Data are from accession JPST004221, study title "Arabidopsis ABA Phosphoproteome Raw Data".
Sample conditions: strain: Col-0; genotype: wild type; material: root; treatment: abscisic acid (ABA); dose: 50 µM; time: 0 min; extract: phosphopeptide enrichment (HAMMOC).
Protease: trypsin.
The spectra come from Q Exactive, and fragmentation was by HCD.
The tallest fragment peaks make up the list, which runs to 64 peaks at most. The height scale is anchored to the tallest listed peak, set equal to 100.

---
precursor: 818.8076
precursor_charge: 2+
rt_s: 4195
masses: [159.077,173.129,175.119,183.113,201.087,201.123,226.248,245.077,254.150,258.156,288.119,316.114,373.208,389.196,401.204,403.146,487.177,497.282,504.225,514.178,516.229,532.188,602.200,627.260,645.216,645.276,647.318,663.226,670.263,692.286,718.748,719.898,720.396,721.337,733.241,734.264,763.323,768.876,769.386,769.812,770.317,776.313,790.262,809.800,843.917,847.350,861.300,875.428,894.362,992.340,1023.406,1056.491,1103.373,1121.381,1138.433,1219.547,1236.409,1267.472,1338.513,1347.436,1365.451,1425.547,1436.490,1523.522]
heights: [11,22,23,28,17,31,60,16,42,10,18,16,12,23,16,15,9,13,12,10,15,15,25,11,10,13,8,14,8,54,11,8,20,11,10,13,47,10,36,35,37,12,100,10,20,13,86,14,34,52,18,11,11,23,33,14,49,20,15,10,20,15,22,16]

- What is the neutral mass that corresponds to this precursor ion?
  1635.601 Da, calculated as (m/z − 1.00728) × 2.

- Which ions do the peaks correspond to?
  [(175.119, "y1 +R"), (487.177, "y3 +MT(+79.97)"), (602.200, "y4 +D"), (733.241, "y5 +M"), (790.262, "y6 +G"), (861.300, "y7 +A"), (992.340, "y8 +M"), (1121.381, "y9 +E"), (1236.409, "y10 +D"), (1365.451, "y11 +E"), (1436.490, "y12 +A"), (718.748, "y12 2+"), (1523.522, "y13 +S"), (201.123, "b2 +IS"), (401.204, "b4 +AE"), (516.229, "b5 +D"), (645.276, "b6 +E"), (776.313, "b7 +M"), (847.350, "b8 +A"), (258.156, "y2-H3PO4"), (389.196, "y3-H3PO4"), (504.225, "y4-H3PO4"), (692.286, "y6-H3PO4"), (763.323, "y7-H3PO4"), (894.362, "y8-H3PO4"), (1023.406, "y9-H3PO4"), (1103.373, "y9-H2O"), (1138.433, "y10-H3PO4"), (1267.472, "y11-H3PO4"), (1347.436, "y11-H2O"), (1338.513, "y12-H3PO4"), (1425.547, "y13-H3PO4"), (183.113, "b2-H2O"), (254.150, "b3-H2O"), (627.260, "b6-H2O"), (173.129, "a2"), (373.208, "a4"), (769.812, "p-H3PO4 2+"), (809.800, "p-H2O 2+"), (159.077, "internal-SA"), (201.087, "internal-AE"), (245.077, "internal-ED"), (288.119, "internal-SAE"), (316.114, "internal-AED"), (403.146, "internal-SAED"), (770.317, "p-H3PO4 2+ 13C")]

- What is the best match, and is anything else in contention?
    ISAEDEMAGMDMT(+79.97)R | confident, 99%

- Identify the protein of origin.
  Ammonium transporter 1 member 2 (AMT1-2, Q9ZPJ8), residues 460 to 473; the same sequence is also encoded elsewhere (other genes: 2).

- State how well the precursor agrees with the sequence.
  Calculation gives m/z 818.8063, hence an error of +1.6 ppm.

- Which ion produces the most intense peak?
  The ion at m/z 790.262 is y6, corresponding to the last 6 residues (GMDMTR), charge 1+.